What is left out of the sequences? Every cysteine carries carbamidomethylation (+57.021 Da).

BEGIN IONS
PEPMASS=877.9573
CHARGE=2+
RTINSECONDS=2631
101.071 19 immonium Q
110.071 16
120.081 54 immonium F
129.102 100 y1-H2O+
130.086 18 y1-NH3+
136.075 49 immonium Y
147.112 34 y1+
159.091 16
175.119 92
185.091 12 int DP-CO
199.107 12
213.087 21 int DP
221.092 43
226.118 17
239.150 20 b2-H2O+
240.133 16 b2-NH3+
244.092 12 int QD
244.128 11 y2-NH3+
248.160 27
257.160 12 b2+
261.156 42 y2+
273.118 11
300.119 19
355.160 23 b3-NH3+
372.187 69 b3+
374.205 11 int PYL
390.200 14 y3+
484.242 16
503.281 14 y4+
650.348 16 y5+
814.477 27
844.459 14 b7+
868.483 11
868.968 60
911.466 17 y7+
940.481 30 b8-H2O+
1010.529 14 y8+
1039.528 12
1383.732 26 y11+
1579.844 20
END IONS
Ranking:
  KQDPYLVNFFLENK 99%
Mods: none
Elemental formula: C83H123N19O23
Theoretical neutral mass: 1753.9039 Da
Precursor mass error: -2.2 ppm
Share of listed intensity explained: 63%
Bonds covered: 9 of 13
Protein match: FHF complex subunit HOOK interacting protein 2A (FHIP2A, Q5W0V3)
Protein positions: 163-176
Residues the ladder does not order: K1-Q2, P4-L6, N8-F9

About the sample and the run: The sample was sourced from Homo sapiens. The sample: run type: fraction series; strain: HCCLM3; material: cells; health: hepatocellular carcinoma; method: Q Exactive, data-dependent LC-MS/MS. Fragmentation technique: HCD.